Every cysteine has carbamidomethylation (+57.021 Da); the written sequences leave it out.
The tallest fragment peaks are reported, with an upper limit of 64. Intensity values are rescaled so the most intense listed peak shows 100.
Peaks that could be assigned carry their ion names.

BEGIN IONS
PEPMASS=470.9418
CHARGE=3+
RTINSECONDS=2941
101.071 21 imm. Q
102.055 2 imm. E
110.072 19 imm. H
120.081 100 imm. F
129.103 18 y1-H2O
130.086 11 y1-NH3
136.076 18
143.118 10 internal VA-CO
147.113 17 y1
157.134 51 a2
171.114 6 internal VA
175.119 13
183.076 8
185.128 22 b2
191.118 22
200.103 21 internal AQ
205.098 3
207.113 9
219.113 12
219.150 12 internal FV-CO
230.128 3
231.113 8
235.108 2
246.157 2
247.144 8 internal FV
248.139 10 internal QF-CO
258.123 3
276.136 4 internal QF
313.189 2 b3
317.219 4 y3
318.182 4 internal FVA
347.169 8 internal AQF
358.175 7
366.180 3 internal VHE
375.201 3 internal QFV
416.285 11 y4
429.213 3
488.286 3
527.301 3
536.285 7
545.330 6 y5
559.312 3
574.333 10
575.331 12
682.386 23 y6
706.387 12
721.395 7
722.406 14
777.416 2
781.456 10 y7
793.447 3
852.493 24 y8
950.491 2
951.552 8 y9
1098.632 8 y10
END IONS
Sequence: LAQFVAVHEVGLK
Probability: 99%
Molecular formula: C66H107N17O17
Calculated monoisotopic mass: 1409.8031 Da
Precursor mass error: +0.3 ppm
Matched intensity: 70%
Bonds covered: 10 of 12
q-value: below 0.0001

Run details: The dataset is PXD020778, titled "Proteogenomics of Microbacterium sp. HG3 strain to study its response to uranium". The sample was obtained from Microbacterium sp. The proteins were cleaved with trypsin. The measurements were made on Q Exactive HF.